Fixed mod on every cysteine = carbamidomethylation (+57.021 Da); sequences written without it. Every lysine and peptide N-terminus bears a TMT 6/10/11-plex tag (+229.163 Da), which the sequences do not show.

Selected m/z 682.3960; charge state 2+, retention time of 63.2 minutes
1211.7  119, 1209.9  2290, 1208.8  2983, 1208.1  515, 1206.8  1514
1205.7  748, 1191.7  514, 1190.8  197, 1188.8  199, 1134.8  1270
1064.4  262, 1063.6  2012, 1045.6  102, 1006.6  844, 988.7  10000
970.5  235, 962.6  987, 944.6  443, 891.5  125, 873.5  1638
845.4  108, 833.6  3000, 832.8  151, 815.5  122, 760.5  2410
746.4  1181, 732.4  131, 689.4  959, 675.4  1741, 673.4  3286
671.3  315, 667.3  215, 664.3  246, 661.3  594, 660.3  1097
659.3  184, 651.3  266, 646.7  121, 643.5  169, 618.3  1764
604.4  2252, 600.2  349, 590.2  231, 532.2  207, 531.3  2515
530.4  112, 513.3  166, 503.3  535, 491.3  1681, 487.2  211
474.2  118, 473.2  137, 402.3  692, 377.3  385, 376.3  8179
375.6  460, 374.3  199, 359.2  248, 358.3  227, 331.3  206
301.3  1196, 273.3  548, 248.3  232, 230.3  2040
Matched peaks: y1 +K = 376.3; y2 +D = 491.3; y3 +L = 604.4; y4 +A = 675.4; y5 +A = 746.4; y6 +S = 833.6; y7 +E = 962.6; y8 +T = 1063.6; b1 +A = 301.3; b2 +T = 402.3; b3 +E = 531.3; b4 +S = 618.3; b5 +A = 689.4; b6 +A = 760.5; b7 +L = 873.5; b8 +D = 988.7; y1-H2O = 358.3; y1-NH3 = 359.2; y7-H2O = 944.6; b4-H2O = 600.2; b5-H2O = 671.3; b8-H2O = 970.5; a1 = 273.3; a3 = 503.3; prec-H2O^2+ = 673.4; y1 isotope = 377.3; b3 isotope = 532.2; y8 isotope = 1064.4
Top hit: ATESAALDK, 99%
PTMs: only the fixed ones | Theoretical neutral mass: 1362.7760 Da | Error: +1.0 ppm | Matched intensity: 72% | Cleavages seen: 8 of 8 | Protein's organism: Paratrimastix pyriformis | Observed mass: 1362.777 Da | Residues the ladder does not order: none

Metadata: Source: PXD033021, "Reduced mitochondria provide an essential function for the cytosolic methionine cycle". The sample derives from Paratrimastix pyriformis. The sample: material: cells; tmt channels: differential centrifugation subcellular fractions (LOPIT). Enzymatic digestion was performed using trypsin. Recorded with CID fragmentation (instrument: Orbitrap Fusion). Fragments were measured at unit resolution, so match them within 0.5 m/z.